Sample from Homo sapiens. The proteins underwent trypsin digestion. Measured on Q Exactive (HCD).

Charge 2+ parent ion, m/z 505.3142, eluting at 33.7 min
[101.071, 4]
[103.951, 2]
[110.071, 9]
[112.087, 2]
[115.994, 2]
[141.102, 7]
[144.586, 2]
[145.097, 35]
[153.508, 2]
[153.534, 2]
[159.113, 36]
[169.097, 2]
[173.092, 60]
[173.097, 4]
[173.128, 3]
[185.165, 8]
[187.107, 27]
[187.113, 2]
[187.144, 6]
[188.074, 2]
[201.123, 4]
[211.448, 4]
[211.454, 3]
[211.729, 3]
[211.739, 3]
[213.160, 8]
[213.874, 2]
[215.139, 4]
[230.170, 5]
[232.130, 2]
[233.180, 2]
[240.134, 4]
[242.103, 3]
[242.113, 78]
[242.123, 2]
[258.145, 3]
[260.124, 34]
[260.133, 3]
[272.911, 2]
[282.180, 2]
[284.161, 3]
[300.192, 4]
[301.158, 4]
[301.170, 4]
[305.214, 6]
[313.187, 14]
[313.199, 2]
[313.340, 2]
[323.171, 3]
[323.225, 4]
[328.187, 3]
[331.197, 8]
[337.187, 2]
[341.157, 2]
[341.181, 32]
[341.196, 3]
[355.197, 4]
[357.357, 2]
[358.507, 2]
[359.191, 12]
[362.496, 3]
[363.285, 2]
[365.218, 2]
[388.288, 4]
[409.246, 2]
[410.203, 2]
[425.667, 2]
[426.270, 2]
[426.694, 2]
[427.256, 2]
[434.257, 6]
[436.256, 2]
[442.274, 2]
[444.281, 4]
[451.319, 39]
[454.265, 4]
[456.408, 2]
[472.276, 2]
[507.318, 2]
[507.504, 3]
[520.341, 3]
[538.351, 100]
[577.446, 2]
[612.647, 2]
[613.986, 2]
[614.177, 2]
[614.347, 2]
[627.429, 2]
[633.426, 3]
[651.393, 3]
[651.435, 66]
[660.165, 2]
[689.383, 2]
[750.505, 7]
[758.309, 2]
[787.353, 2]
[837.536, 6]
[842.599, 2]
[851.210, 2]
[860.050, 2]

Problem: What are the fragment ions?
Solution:
mz,ion
451.319,y1
538.351,y2
651.435,y3
750.505,y4
837.536,y5
173.092,b2
260.124,b3
359.191,b4
472.276,b5
520.341,y2-H2O
633.426,y3-H2O
242.113,b3-H2O
341.181,b4-H2O
454.265,b5-H2O
145.097,a2
232.130,a3
331.197,a4
444.281,a5
159.113,SV-CO internal
169.097,SV-H2O internal
173.128,LS-CO internal
185.165,VL-CO internal
187.107,SV internal
201.123,LS internal
213.160,VL internal
240.134,ASV-H2O internal
258.145,ASV internal
282.180,SVL-H2O internal
300.192,SVL internal
305.214,whole tag

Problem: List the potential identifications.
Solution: TASVLSK[TMTpro] (high, 95%)

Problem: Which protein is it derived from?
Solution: Ribosomal L1 domain-containing protein 1 (RSL1D1, O76021), residues 312 to 318.

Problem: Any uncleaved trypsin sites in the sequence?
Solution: Missed sites: 0.

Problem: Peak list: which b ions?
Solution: b2, b3, b4 and b5.

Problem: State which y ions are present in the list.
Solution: y1, y2, y3, y4 and y5.